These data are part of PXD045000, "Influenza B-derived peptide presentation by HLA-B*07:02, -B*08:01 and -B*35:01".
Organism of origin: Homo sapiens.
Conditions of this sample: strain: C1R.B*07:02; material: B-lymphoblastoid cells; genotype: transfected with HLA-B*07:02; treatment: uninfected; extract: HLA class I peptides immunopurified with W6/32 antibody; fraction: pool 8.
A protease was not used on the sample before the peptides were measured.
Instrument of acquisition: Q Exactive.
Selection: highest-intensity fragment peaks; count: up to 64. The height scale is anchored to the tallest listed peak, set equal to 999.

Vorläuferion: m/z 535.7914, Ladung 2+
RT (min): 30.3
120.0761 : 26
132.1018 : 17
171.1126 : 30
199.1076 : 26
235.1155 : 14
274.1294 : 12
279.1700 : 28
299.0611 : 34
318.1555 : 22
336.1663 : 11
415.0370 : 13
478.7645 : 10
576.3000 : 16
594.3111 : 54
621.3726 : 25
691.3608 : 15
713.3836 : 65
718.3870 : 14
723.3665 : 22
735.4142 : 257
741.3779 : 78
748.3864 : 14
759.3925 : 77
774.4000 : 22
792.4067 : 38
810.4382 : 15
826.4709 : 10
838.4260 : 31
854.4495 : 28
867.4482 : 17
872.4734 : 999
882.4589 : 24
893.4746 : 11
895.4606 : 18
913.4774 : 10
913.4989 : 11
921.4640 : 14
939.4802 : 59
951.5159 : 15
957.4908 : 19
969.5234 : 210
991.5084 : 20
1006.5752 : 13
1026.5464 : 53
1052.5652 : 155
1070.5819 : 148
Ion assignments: y1 at 132.10; y2 at 279.17; y5 at 621.37; y6 at 735.41; y7 at 872.47; y8 at 969.52; b2 at 199.11; b3 at 336.17; b7 at 792.41; b8 at 939.48; y6-NH3 at 718.39; y8-H2O at 951.52; b3-H2O at 318.16; b7-H2O at 774.40; b8-H2O at 921.46; a2 at 171.11; int. PHNRVS at 691.36
Best hit: TPHNRVSFL - 99%
Calculated monoisotopic mass: 1069.5669 Da
Mass error: +1.3 ppm
Bond coverage: 6 of 8
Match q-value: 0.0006
Protein: Centriolar satellite-associated tubulin polyglutamylase complex regulator 1 (CSTPP1, Q9H6J7)
Location: 71-79
Species: Homo sapiens
Order taken from the database: R5-S7